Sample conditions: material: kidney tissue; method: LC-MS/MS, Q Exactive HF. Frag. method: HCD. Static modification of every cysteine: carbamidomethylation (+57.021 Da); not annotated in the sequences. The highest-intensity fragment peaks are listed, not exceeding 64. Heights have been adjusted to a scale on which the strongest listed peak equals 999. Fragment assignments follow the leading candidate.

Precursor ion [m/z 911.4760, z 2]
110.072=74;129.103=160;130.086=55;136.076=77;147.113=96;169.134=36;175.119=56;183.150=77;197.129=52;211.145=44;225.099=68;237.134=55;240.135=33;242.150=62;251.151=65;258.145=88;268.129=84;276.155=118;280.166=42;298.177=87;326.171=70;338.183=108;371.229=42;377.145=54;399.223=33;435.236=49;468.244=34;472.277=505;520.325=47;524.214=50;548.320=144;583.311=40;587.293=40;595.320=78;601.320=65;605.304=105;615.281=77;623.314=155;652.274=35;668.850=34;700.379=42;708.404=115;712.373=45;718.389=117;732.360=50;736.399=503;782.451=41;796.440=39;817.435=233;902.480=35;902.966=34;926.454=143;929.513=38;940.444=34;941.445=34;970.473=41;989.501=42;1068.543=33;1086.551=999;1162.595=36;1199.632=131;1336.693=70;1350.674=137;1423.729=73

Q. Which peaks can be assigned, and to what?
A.
  147.113 y1 +K
  276.155 y2 +E
  472.277 y4 +PV
  601.320 y5 +E
  732.360 y6 +M
  989.501 y9 +GSL
  1086.551 y10 +P
  1199.632 y11 +L
  1336.693 y12 +H
  668.850 y12++
  1423.729 y13 +S
  712.373 y13++
  817.435 y15++ +PI
  399.223 b4
  623.314 b6 +SH
  736.399 b7 +L
  1350.674 b13
  129.103 y1-H2O
  130.086 y1-NH3
  583.311 y5-H2O
  1068.543 y10-H2O
  268.129 b3-H2O
  468.244 b5-H2O
  605.304 b6-H2O
  718.389 b7-H2O
  258.145 a3
  371.229 a4
  595.320 a6
  708.404 a7
  902.966 precursor-NH3++
  169.134 int(PV-CO)
  183.150 int(PI-CO)
  197.129 int(PV)
  211.145 int(PI)
  225.099 int(SH)
  251.151 int(HL)
  280.166 int(SPI-H2O)
  298.177 int(SPI)
  326.171 int(EPV)
  338.183 int(ISH)
  435.236 int(PISH)
  548.320 int(PISHL)
  615.281 int(PGSLME)
  110.072 Imm-H

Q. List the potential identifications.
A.
#1 TSPISHLPGSLMEPVEK, 0.99

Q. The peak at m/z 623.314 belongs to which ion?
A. That peak, m/z 623.314, is b6: the first 6 residues (TSPISH), charge 1+.

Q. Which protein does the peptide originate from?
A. FAST kinase domain-containing protein 4 (TBRG4, Q969Z0), residues 44 to 60.

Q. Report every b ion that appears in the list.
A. b4, b6, b7 and b13.

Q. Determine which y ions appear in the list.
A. y1, y2, y4, y5, y6, y9, y10, y11, y12, y13 and y15.